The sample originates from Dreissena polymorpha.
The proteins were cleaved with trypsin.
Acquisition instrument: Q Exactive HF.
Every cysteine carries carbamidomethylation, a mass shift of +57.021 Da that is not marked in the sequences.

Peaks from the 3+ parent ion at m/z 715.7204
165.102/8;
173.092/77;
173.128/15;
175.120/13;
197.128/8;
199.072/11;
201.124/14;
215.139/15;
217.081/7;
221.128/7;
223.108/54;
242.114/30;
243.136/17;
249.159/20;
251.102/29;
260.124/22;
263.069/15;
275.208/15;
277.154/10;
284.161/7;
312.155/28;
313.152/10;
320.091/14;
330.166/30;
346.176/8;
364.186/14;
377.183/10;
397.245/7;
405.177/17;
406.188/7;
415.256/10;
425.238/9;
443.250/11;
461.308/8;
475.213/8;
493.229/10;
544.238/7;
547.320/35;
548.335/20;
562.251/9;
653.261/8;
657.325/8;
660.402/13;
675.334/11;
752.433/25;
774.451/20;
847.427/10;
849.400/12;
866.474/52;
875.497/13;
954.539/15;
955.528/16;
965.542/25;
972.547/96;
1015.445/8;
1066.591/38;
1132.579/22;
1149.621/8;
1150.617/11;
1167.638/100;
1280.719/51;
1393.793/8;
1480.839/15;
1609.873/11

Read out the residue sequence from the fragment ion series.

Precursor neutral mass is 2144.139 Da (m/z 715.7204, charge state 3+).

y ladder, read from the C-terminal end, beginning with water plus a proton (19.018):
y2 275.208: +256.190 = perhaps K + K
y4 461.308: +186.100 = possibly S + V (order not shown)
y5 548.335: +87.027 = S
y7 752.433: +204.098 = possibly F + G (order not shown)
y8 866.474: +114.041 = N
y9 965.542: +99.068 = V
y10 1066.591: +101.049 = T
y11 1167.638: +101.047 = T
y12 1280.719: +113.081 = L/I
y13 1393.793: +113.074 = L/I
y14 1480.839: +87.046 = S
y15 1609.873: +129.034 = E
The whole peptide (MH+) lies 535.27 above the last y ion, matching unidentified residues

The b ions, taken from the N-terminus, build up from a proton (1.007):
b2 173.092: +172.085 = possibly A + T (order not shown)
b3 260.124: +87.032 = S

Given the precursor mass, the b ion at 260.124 and the y ion at 1609.873 break bonds that are 276.16 apart: possibly L/I + Y (order not shown)

From these steps alone: (172.085 Da)S(276.16 Da)ESLLTTVN(204.098 Da)S(186.100 Da)(256.190 Da). Mass does not tell L from I, so L stands for either.

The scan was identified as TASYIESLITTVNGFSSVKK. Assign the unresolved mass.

TA weighs 172.085, for the gap of 172.085.
YI weighs 276.147, for the gap of 276.16.
GF weighs 204.090, for the gap of 204.098.
SV weighs 186.100, for the gap of 186.100.
KK weighs 256.190, for the gap of 256.190.
Peptide mass: 2144.136 Da (calculated).

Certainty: 99%
Peak identities:
173.092 b2
173.128 int(SL-CO)
197.128 int(IT-H2O)
199.072 int(ES-H2O)
201.124 int(SL)
215.139 int(IT)
217.081 int(ES)
223.108 int(SY-CO)
242.114 b3-H2O
243.136 int(IE)
249.159 int(YI-CO)
251.102 int(SY)
260.124 b3
275.208 y2
277.154 int(YI)
312.155 int(IES-H2O)
330.166 int(IES)
346.176 int(SYI-H2O)
364.186 int(SYI)
405.177 b4-H2O
415.256 int(SLIT)
443.250 int(IESL)
461.308 y4
493.229 int(SYIE)
548.335 y5
752.433 y7
847.427 b8-H2O
866.474 y8
965.542 y9
1066.591 y10
1149.621 y11-H2O
1150.617 y11-NH3
1167.638 y11
1280.719 y12
1393.793 y13
1480.839 y14
1609.873 y15